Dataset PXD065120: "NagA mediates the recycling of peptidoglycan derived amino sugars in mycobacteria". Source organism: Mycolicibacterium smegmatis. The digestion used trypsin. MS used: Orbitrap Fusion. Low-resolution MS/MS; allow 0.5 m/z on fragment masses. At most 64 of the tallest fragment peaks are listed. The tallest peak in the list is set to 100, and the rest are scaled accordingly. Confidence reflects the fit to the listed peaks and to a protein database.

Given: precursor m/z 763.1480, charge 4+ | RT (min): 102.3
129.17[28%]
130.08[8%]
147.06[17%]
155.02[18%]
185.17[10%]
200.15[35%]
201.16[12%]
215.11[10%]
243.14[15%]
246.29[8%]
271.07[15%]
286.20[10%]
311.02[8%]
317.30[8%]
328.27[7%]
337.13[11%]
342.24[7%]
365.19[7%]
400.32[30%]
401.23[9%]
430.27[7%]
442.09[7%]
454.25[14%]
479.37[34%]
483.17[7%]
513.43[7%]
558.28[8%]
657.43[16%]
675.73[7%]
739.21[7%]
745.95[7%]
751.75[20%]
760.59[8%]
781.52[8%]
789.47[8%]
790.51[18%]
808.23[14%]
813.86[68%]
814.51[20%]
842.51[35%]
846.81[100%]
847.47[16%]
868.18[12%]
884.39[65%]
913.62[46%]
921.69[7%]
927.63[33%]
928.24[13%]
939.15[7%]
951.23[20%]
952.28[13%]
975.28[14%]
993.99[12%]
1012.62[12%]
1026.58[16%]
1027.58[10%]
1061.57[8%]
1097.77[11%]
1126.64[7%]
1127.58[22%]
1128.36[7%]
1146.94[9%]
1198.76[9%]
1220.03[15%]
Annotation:
- y1 +K, 147.06
- y2 +V, 246.29
- y4 +PG, 400.32
- y6 +AS, 558.28
- y8 +RQ, 842.51
- y9(2+) +D, 479.37
- y18(2+), 1012.62
- y18(3+), 675.73
- y20(2+) +LD, 1126.64
- y20(3+), 751.75
- y22(2+) +AD, 1220.03
- y22(3+), 813.86
- y23(3+) +V, 846.81
- y25(3+) +EL, 927.63
- y26(3+) +A, 951.23
- b2 +AG, 129.17
- b3 +A, 200.15
- b4 +A, 271.07
- b6 +EL, 513.43
- b8(2+) +VA, 342.24
- b11 +DLD, 1026.58
- y3-17, 286.20
- y24(3+) or b25(3+), 884.39
- y4 13C, 401.23
- b11 13C, 1027.58
Call: AGAAELVADLDRLGHEVLFDDRQASPGVK 0.99
Mods: none
Calculated mass: 3048.5629 Da
Cleavages seen: 14 of 28
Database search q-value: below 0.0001
Protein: Proline--tRNA ligase (proS, A0QVM0)
Protein positions: 505-533
Neutral mass: 3048.563 Da